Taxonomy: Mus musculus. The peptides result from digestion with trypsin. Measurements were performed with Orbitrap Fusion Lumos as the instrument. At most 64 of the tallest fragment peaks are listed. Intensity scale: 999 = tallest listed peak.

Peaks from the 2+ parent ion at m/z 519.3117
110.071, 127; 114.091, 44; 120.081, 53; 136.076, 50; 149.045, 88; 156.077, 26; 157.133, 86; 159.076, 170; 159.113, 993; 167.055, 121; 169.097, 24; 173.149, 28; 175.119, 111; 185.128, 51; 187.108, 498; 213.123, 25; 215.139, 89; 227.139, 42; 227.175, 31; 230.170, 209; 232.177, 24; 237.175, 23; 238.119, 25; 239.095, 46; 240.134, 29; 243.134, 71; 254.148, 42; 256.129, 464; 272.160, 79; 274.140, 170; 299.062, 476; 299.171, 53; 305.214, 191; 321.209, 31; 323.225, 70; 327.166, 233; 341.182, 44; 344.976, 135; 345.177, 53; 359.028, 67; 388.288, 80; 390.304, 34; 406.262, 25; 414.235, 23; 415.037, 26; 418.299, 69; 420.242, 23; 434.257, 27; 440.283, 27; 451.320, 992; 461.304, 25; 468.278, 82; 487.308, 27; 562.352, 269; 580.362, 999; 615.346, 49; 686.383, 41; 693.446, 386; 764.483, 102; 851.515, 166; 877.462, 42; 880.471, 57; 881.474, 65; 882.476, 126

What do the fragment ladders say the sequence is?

The precursor has m/z 519.3117 and charge 2+, which gives a neutral mass of 1036.609 Da.

y fragments, read from the C-terminus, starting with one water and one proton (19.018):
y1 451.320: +432.302 = K(+304.21)
y2 580.362: +129.042 = E
y3 693.446: +113.084 = L/I
y4 764.483: +71.037 = A
y5 851.515: +87.032 = S
Intact peptide (MH+) less the final y ion: 186.10 = possibly S + V

b series, read from the N-terminus, starting from a proton (1.007):
b2 187.108: +186.101 = possibly S + V
b3 274.140: +87.032 = S
b4 345.177: +71.037 = A
From the last b ion to the whole peptide (MH+, less water): 674.43 = a gap of unknown composition

From these steps alone: <186.101>SALEK[TMTpro]. Read L as L or I.

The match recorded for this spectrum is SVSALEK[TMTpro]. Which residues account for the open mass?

186.101 Da is SV, whose residues add up to 186.100.
Whole peptide: calculated 1036.609 Da, measured 1036.609.

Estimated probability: 98%
Peak identities:
mz,ion
157.133,int. AL-CO
159.076,int. SA
159.113,a2
169.097,b2-H2O
185.128,int. AL
187.108,b2
215.139,int. LE-CO
243.134,int. LE
254.148,int. SAL-H2O
256.129,b3-H2O
272.160,int. SAL
274.140,b3
305.214,tag ion
327.166,b4-H2O
345.177,b4
451.320,y1
562.352,y2-H2O
580.362,y2
693.446,y3
764.483,y4
851.515,y5